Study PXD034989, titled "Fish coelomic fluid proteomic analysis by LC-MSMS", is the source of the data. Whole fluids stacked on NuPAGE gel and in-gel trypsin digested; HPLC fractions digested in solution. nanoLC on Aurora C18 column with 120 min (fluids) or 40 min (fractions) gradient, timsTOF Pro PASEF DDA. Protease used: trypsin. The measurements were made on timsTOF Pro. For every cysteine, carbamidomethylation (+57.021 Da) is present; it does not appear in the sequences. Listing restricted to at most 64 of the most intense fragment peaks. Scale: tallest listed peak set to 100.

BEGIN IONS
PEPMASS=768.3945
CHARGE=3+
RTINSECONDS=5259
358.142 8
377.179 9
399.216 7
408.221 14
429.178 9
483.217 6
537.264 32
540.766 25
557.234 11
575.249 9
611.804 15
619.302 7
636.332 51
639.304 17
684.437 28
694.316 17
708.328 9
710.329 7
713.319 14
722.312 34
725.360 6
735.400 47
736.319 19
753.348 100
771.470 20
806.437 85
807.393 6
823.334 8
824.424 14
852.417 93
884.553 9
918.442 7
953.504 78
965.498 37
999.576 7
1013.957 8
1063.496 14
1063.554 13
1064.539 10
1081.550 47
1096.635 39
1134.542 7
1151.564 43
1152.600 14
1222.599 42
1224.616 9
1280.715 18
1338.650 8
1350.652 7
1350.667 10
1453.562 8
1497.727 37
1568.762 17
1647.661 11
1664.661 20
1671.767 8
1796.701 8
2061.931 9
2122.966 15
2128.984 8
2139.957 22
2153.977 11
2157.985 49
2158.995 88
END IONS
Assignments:
- y3 +FNK, 408.221
- y4 +E, 537.264
- y5 +V, 636.332
- y6 +V, 735.400
- y7 +A, 806.437
- y8 +F, 953.504
- y10 +AQ, 1152.600
- y12 +DA, 1338.650
- b6, 639.304
- b7 +N, 753.348
- b8 +V, 852.417
- b9 +L, 965.498
- b11 +DA, 1151.564
- b12 +A, 1222.599
- b13 +Q, 1350.667
- b14 +F, 1497.727
- b15 +A, 1568.762
- y5-NH3, 619.302
- y9-H2O, 1063.554
- y9-NH3, 1064.539
- y15-NH3++, 824.424
- b7-NH3, 736.319
- b10-NH3, 1063.496
- b11-NH3, 1134.542
Best match: VPVNDNNVLDAAQFAVVEFNK (99%)
Modified residues: none
Formula: C103H159N27O33
Monoisotopic mass: 2302.1594 Da
Share of listed intensity explained: 55%
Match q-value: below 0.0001
Precursor neutral mass: 2302.162 Da
Residues the ladder does not order: V1-N6, D10-A11, F19-K21